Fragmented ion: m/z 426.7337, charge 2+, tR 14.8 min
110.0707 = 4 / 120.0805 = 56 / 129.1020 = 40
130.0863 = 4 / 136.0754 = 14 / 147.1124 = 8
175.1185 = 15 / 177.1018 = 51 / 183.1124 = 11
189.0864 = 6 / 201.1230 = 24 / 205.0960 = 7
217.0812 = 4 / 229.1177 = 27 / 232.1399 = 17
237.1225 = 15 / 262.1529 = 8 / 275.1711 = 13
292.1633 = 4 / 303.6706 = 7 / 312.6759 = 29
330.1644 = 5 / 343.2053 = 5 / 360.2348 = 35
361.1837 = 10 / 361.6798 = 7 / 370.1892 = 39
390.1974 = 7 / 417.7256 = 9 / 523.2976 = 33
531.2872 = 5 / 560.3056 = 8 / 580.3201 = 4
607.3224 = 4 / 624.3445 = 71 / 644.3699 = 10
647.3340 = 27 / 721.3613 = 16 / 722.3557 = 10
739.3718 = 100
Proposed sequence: IDTYKGR [almost certain]
Matched intensity: 64%; Bond coverage: 6 of 6; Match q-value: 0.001; Peptide ends: one end was not made by the enzyme; Stretches of unproven order: none
Ions assigned:
immonium Y 136.08
y1 175.12
internal DT-CO 189.09
a2 201.12
internal DT 217.08
b2 229.12
y2 232.14
y4²⁺ 262.15
internal YK 292.16
y5-H2O²⁺ 303.67
y5²⁺ 312.68
b3 330.16
y3-NH3 343.21
y3 360.23
y6-H2O²⁺ 361.18
y6-NH3²⁺ 361.68
y6²⁺ 370.19
parent-H2O²⁺ 417.73
y4 523.30
y5-NH3 607.32
y5 624.34
y6-H2O 721.36
y6 739.37

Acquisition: The protease used was trypsin. The experiment used Orbitrap Exploris 480 as its mass spectrometer.